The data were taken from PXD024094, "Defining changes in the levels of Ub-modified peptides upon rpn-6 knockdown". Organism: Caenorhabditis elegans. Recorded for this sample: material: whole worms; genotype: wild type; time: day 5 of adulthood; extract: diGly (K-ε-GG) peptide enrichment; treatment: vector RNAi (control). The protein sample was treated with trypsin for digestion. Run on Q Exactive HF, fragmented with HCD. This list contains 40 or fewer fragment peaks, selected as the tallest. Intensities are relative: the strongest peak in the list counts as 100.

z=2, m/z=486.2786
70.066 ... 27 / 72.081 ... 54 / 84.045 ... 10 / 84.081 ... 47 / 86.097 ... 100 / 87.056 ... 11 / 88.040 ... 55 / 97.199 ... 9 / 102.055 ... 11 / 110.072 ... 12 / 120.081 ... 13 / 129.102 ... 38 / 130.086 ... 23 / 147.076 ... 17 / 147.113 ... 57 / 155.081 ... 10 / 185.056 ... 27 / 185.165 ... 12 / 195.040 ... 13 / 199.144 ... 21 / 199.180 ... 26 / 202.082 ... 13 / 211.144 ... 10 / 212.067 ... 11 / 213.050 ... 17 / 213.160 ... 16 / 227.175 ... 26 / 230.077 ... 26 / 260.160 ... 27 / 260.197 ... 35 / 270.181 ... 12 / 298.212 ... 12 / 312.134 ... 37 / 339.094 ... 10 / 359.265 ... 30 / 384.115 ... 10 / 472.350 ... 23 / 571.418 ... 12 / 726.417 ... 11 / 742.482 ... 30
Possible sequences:
#1 DNGNVIVIK - 99%
Elemental formula: C42H74N12O14
Share of listed intensity explained: 64%
From protein: Ig-like domain-containing protein (zig-12, Q21465)
Position in protein: 112-120
Taxon: Caenorhabditis elegans
Precursor neutral mass: 970.543 Da
Order taken from the database: D1-N2, G3-N4
Fragment ions: y1 147.113; y2 260.197; y3 359.265; y4 472.350; y5 571.418; y7 742.482; b2 230.077; y1-H2O 129.102; y1-NH3 130.086; b2-H2O 212.067; b2-NH3 213.050; b4-NH3 384.115; a1 88.040; a2 202.082; VI-CO internal 185.165; VI internal 213.160; imm(V) 72.081; imm(K-NH3) 84.081; imm(L/I) 86.097; imm(N) 87.056